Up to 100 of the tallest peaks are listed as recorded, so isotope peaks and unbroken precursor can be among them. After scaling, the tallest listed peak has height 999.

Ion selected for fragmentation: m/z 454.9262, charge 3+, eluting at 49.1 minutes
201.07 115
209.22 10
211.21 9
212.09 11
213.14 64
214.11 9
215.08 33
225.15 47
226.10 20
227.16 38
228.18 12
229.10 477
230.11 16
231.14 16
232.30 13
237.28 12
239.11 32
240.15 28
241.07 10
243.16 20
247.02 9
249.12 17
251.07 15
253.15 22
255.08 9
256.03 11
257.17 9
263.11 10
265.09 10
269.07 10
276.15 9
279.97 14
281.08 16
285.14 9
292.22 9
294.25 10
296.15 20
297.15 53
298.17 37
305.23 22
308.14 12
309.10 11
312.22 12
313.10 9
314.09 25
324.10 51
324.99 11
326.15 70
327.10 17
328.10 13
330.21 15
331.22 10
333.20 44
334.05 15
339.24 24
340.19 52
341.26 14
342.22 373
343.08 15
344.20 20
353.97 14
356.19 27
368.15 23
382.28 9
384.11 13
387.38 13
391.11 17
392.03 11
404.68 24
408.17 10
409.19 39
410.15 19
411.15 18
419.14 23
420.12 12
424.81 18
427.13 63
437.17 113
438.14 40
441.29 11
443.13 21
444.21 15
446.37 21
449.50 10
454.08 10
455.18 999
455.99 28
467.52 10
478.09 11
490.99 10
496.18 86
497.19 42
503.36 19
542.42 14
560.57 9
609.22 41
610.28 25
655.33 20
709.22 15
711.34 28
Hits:
  VILVDDVLYTGR	90%
PTMs: none
Formula: C62H103N15O19
Error: +1.0 ppm
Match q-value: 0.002
Protein: Bifunctional protein PyrR (pyrR, P39765)
Order not shown by the fragments: V1-I2, V4-D6, T10-R12
Fragment annotation: 213.14 b2, 326.15 b3, 333.20 y3, 496.18 y4, 609.22 y5, 655.33 b6

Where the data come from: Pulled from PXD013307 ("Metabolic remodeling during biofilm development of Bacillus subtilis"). The sample is from Bacillus subtilis subsp. subtilis NCIB 3610 = ATCC 6051 = DSM 10. Conditions of this sample: strain: NCIB 3610; material: pellicle biofilm cells; time: 32 h. Digestion was done with trypsin. These are HCD spectra. MS2 resolution: low (0.5 m/z tolerance).